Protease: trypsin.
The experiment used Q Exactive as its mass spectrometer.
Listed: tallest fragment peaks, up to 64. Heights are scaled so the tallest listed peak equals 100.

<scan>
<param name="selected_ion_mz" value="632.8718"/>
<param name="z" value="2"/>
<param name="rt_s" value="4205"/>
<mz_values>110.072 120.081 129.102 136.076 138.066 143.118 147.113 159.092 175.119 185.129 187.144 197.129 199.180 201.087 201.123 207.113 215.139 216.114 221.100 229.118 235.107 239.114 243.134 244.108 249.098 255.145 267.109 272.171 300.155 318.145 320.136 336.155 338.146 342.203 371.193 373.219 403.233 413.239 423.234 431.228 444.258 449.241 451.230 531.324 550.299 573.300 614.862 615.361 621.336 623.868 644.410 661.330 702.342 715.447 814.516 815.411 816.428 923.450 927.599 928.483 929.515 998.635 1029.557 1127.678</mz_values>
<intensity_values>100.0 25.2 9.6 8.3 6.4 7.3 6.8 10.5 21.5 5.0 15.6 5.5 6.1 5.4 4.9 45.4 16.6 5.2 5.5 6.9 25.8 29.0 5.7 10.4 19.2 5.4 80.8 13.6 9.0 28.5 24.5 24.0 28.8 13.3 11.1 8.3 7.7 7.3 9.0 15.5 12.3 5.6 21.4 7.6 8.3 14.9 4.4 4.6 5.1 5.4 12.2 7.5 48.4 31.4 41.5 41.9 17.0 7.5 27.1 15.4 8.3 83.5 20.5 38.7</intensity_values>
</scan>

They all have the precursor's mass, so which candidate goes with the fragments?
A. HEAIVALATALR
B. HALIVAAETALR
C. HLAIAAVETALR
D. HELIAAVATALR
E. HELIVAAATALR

It is A, HEAIVALATALR. Matched b and y ions per candidate: 14 for A, 3 for B, 3 for C, 6 for D and 6 for E.

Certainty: 99%
Ion assignments:
mz,ion
110.072,H immonium
175.119,y(1)
185.129,internal AI
201.087,internal EA
239.114,a(2)
249.098,b(2)-H2O
267.109,b(2)
320.136,b(3)-H2O
338.146,b(3)
403.233,b(8)^2
413.239,internal EAIV
423.234,a(4)
451.230,b(4)
531.324,y(5)
550.299,b(5)
621.336,b(6)
623.868,precursor-H2O^2
644.410,y(6)
715.447,y(7)
814.516,y(8)
927.599,y(9)
998.635,y(10)
1127.678,y(11)